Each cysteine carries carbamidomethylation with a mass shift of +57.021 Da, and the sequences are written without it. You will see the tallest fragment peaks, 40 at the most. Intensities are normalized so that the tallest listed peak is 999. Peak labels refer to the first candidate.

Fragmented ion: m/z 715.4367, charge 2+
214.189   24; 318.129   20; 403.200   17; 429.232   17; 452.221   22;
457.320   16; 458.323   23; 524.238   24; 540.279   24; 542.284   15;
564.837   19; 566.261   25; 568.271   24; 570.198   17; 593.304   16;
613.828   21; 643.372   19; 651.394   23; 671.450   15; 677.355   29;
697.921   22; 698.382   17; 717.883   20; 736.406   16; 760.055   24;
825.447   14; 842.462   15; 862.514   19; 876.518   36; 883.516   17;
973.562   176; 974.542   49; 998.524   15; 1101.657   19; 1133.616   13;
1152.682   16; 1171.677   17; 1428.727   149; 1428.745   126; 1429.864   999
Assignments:
m/z 876.518: y8
m/z 973.562: y9 +P
m/z 1101.657: y10 +K
m/z 651.394: y12++ +IS
m/z 457.320: b4
m/z 883.516: b8
m/z 1171.677: y11-NH3
m/z 1152.682: b11-H2O
m/z 214.189: a2
Peptide call: KISKPTIDISSLK (good, 90%)
Molecular formula: C64H116N16O20
Calculated mass: 1428.8552 Da
Precursor mass error: +2.6 ppm
From protein: Uncharacterized protein (SAMN05444388_12331, A0A1M5W4S8)
Taxon: Flavobacterium johnsoniae
Neutral mass: 1428.859 Da
Order not fixed by the main ion series: I2-S3, T6-D8, I9-K13

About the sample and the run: Species: Flavobacterium johnsoniae. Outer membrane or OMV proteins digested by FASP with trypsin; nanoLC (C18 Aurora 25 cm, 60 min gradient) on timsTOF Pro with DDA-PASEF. Proteins were proteolysed with trypsin. Spectrometer: timsTOF Pro.